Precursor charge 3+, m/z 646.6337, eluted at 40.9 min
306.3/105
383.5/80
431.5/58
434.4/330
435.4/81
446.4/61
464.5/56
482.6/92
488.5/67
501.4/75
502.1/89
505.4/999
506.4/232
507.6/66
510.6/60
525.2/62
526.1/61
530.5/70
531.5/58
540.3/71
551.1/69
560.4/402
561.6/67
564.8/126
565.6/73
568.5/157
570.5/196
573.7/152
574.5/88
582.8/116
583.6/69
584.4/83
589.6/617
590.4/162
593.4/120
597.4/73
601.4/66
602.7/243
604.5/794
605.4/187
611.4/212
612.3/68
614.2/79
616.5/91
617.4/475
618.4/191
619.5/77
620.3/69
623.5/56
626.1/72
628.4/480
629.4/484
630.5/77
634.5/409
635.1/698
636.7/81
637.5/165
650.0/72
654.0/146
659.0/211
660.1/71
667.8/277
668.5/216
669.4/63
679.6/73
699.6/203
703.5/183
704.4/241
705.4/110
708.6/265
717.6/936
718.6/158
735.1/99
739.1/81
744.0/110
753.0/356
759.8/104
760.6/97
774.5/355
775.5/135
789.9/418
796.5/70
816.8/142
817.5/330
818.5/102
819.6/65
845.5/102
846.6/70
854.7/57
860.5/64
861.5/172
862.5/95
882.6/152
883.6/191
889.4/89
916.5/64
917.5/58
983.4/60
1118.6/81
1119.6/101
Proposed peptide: MDEHGVGYSTSGLVAQMR
Probability correct: 0.99
Lower-ranked matches: nothing close
Modified residues: none
Formula: C80H128N24O28S2
Bond coverage: 9 of 17
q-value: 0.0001
Order not shown by the fragments: M1-G5, V6-T10
Peak annotations: 306.3: y2, 431.5: y8++, 434.4: y3, 435.4: y3 13C, 505.4: y4, 506.4: y4 13C, 570.5: b5, 582.8: b11++, 604.5: y5, 605.4: y5 13C, 611.4: b12++, 659.0: b13-H2O++, 717.6: y6, 718.6: y6 13C, 744.0: b15-H2O++, 753.0: b15++, 774.5: y7, 775.5: y7 13C, 861.5: a8 or y8, 882.6: b17++

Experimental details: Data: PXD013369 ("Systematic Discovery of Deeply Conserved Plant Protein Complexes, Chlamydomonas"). The sample is from Chlamydomonas reinhardtii. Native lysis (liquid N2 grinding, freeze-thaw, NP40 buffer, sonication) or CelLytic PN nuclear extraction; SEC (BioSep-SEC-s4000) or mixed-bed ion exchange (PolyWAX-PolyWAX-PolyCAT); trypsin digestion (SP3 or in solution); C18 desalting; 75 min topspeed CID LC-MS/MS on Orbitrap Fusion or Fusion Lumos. Sample details: run type: fraction series; material: whole cells; fraction: 50. Protease: trypsin. The data were collected using CID fragmentation. The fragment scans are low resolution (about ±0.5 m/z).